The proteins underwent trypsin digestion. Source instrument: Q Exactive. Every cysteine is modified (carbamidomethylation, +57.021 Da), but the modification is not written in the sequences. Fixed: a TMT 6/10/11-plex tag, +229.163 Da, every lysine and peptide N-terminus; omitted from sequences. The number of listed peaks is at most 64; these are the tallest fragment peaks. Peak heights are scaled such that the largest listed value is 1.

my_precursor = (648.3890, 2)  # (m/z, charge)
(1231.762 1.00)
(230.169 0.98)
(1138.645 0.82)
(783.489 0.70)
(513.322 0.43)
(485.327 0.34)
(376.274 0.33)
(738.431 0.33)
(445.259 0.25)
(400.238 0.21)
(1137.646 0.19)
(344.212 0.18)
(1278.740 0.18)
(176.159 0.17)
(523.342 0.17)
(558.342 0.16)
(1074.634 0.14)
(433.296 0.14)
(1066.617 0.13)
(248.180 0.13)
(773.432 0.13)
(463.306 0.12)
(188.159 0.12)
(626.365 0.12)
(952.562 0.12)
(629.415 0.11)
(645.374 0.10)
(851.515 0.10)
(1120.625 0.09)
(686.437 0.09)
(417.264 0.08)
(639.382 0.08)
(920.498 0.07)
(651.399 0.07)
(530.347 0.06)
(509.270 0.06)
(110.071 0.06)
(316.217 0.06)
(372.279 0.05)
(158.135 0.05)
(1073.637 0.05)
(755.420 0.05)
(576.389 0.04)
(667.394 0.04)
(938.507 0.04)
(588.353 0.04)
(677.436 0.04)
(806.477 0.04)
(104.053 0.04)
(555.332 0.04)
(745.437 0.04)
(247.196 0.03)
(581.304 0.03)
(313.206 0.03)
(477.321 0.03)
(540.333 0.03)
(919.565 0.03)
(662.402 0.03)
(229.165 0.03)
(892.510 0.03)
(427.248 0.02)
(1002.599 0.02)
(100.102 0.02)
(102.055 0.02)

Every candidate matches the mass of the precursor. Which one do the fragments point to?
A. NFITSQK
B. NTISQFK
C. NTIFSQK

Answer: B
Looking at matched b and y ions, we get 4 for A, 12 for B and 8 for C.

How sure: 0.99
Assigned peaks: 230.169: intact tag, 316.217: a1, 344.212: b1, 376.274: y1, 417.264: a2, 427.248: b2-H2O, 445.259: b2, 523.342: y2, 530.347: a3, 540.333: b3-H2O, 558.342: b3, 639.382: precursor-H2O++, 645.374: b4, 651.399: y3, 738.431: y4, 745.437: a5, 755.420: b5-H2O, 773.432: b5, 851.515: y5, 892.510: a6, 920.498: b6, 952.562: y6